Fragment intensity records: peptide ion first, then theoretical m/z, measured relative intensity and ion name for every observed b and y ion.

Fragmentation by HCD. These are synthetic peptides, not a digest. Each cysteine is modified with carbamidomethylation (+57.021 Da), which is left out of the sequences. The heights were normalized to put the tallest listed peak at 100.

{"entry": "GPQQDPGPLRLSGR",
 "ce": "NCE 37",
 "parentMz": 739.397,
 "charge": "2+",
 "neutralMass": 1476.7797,
 "peaks": [[155.081, 4, "b2+"], [175.119, 4, "y1+"], [283.140, 2, "b3+"], [319.172, 2, "y3+"], [411.199, 1, "b4+"], [432.257, 2, "y4+"], [476.788, 100, "y9++"], [526.226, 3, "b5+"], [952.569, 7, "y9+"]]}

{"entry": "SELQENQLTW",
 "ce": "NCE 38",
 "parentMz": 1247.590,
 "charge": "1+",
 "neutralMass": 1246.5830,
 "peaks": [[205.097, 9, "y1+"], [217.082, 100, "b2+"], [306.145, 11, "y2+"], [330.166, 40, "b3+"], [458.225, 17, "b4+"], [587.267, 20, "b5+"], [701.310, 7, "b6+"], [829.369, 5, "b7+"]]}

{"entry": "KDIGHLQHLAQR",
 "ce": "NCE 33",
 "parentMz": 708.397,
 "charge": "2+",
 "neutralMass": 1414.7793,
 "peaks": [[175.119, 40, "y1+"], [244.129, 12, "b2+"], [303.178, 12, "y2+"], [357.213, 8, "b3+"], [374.215, 23, "y3+"], [414.235, 5, "b4+"], [433.254, 4, "y7++"], [487.299, 22, "y4+"], [501.783, 30, "y8++"], [521.793, 4, "b9++"], [530.294, 32, "y9++"], [551.294, 24, "b5+"], [557.312, 3, "b10++"], [586.836, 100, "y10++"], [621.341, 4, "b11++"], [624.358, 46, "y5+"], [644.349, 39, "y11++"], [664.378, 19, "b6+"], [752.416, 57, "y6+"], [792.436, 11, "b7+"], [865.500, 68, "y7+"], [929.495, 9, "b8+"], [1002.559, 26, "y8+"], [1042.579, 13, "b9+"], [1059.581, 38, "y9+"], [1113.616, 4, "b10+"], [1172.665, 10, "y10+"], [1241.675, 7, "b11+"], [1287.692, 8, "y11+"]]}

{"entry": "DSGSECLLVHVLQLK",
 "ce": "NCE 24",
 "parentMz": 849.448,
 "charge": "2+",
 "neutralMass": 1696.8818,
 "peaks": [[147.113, 21, "y1+"], [260.088, 3, "b3+"], [260.197, 35, "y2+"], [347.120, 9, "b4+"], [388.255, 27, "y3+"], [476.162, 8, "b5+"], [501.340, 33, "y4+"], [599.282, 4, "b11++"], [600.408, 26, "y5+"], [611.871, 24, "y10++"], [636.193, 13, "b6+"], [655.824, 7, "b12++"], [676.392, 12, "y11++"], [719.853, 15, "b13++"], [719.908, 13, "y12++"], [737.467, 100, "y6+"], [748.419, 41, "y13++"], [749.277, 24, "b7+"], [776.395, 13, "b14++"], [791.935, 76, "y14++"], [836.535, 61, "y7+"], [862.361, 35, "b8+"], [949.619, 53, "y8+"], [961.430, 27, "b9+"], [1062.703, 23, "y9+"], [1098.488, 19, "b10+"], [1197.557, 26, "b11+"], [1222.734, 29, "y10+"], [1310.641, 28, "b12+"], [1351.777, 8, "y11+"], [1438.699, 27, "b13+"], [1551.784, 17, "b14+"]]}